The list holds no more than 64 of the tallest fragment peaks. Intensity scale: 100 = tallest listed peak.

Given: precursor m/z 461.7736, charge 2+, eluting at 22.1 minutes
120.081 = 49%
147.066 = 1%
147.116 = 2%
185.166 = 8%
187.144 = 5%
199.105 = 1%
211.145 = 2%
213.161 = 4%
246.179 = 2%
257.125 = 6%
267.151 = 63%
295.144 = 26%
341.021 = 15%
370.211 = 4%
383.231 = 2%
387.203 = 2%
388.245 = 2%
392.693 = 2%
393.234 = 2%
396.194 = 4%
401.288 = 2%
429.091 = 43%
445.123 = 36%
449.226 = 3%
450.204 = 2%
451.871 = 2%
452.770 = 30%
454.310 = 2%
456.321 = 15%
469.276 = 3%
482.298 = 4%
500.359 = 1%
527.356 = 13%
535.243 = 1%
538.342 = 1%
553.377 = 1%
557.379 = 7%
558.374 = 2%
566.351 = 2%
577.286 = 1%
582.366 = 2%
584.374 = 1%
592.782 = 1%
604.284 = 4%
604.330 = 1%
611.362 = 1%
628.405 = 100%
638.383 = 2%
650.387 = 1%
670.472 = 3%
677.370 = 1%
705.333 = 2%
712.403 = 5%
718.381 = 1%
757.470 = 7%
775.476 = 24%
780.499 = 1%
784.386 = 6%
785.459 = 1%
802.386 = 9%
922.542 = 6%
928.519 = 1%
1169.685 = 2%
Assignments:
  628.405 y6
  267.151 a2
  120.081 imm. F
  452.770 parent-H2O^2+
  295.144 b2
  775.476 y7
  456.321 y4
  527.356 y5
  185.166 int LV-CO
  757.470 y7-H2O
  922.542 parent
  396.194 b3
  213.161 int LV
  449.226 b4-H2O
  246.179 y2
  147.116 y1
  383.231 int TAPL
  211.145 int PL
  388.245 y7^2+
  677.370 b6
Peptide call: FFTAPLVK
Confidence in the match: 99%
Modified residues: none | Mass error: +0.3 ppm | Matched intensity: 65% | Bond coverage: 6 of 7 | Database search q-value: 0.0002 | Residues the ladder does not order: P5-L6

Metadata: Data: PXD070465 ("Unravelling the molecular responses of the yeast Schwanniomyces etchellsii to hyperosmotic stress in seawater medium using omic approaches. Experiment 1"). The sample: organism: Schwanniomyces etchellsii; strain: CECT 11406; material: yeast cells. Proteolytic enzyme: trypsin. Acquisition instrument: TripleTOF 6600+.